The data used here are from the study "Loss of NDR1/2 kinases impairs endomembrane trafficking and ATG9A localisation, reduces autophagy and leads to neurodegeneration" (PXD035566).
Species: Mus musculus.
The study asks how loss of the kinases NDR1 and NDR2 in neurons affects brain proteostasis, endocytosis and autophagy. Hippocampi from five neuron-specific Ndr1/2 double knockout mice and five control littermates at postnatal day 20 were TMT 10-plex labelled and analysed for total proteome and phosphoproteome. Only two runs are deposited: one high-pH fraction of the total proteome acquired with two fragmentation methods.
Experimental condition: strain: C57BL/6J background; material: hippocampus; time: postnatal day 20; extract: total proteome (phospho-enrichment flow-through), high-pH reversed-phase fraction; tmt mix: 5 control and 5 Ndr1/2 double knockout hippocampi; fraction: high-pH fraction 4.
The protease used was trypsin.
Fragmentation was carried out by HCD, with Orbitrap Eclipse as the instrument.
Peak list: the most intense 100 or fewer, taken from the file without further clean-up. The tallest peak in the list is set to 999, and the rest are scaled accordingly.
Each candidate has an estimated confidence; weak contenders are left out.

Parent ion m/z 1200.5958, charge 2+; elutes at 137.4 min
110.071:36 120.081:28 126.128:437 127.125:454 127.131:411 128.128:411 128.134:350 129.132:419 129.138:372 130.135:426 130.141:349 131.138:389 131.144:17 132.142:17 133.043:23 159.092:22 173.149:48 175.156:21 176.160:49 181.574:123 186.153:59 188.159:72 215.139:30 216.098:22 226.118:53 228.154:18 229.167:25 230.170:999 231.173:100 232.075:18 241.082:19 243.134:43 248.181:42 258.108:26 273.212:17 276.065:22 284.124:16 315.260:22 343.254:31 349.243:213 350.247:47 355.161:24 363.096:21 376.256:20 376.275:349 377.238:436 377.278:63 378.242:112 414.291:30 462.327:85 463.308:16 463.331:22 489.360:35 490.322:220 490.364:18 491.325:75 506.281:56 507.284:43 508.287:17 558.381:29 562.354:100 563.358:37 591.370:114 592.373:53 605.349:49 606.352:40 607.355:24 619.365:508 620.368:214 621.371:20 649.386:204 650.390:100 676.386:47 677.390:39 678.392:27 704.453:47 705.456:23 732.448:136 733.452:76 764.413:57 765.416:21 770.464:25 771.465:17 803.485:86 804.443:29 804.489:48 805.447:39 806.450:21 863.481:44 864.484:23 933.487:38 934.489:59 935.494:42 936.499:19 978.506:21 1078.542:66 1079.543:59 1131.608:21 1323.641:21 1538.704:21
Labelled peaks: 120.081 -> imm(F), 126.128 -> reporter, 127.125 -> reporter, 127.131 -> reporter, 128.128 -> reporter, 128.134 -> reporter, 129.132 -> reporter, 129.138 -> reporter, 130.135 -> reporter, 130.141 -> reporter, 131.138 -> reporter, 131.144 -> reporter, 132.142 -> reporter 13C, 133.043 -> imm(C(cam)), 159.092 -> imm(W), 215.139 -> int LE-CO, 216.098 -> int SQ, 230.170 -> whole tag, 231.173 -> whole tag 13C, 232.075 -> int AC[Carbamidomethyl], 243.134 -> int LE, 258.108 -> int QE, 276.065 -> int C[Carbamidomethyl]D, 349.243 -> a1, 350.247 -> a1 13C, 363.096 -> int C[Carbamidomethyl]DS, 376.275 -> y1, 377.238 -> b1, 377.278 -> y1 13C, 378.242 -> b1 13C, 462.327 -> a2, 463.331 -> a2 13C, 490.322 -> b2, 491.325 -> b2 13C, 562.354 -> y2, 563.358 -> y2 13C, 591.370 -> a3, 592.373 -> a3 13C, 619.365 -> b3, 620.368 -> b3 13C, 621.371 -> b3 13C2, 649.386 -> y3, 650.390 -> y3 13C, 704.453 -> a4, 705.456 -> a4 13C, 732.448 -> b4, 733.452 -> b4 13C, 764.413 -> y4, 765.416 -> y4 13C, 803.485 -> b5, 804.489 -> b5 13C, 863.481 -> y5, 864.484 -> y5 13C, 978.506 -> y6, 1078.542 -> b7, 1079.543 -> b7 13C
Peptide matches:
1) [TMT6plex]-FLELAC[Carbamidomethyl]DSQEDVDSWK[TMT6plex] (99%)
Modifications: a TMT 6/10/11-plex tag on the N-terminus, carbamidomethylation on C6 and a TMT 6/10/11-plex tag on K16 | Molecular formula: C100[13C]8H164N22[15N]2O35S | Theoretical neutral mass: 2399.1721 Da | Mass error: +2.1 ppm | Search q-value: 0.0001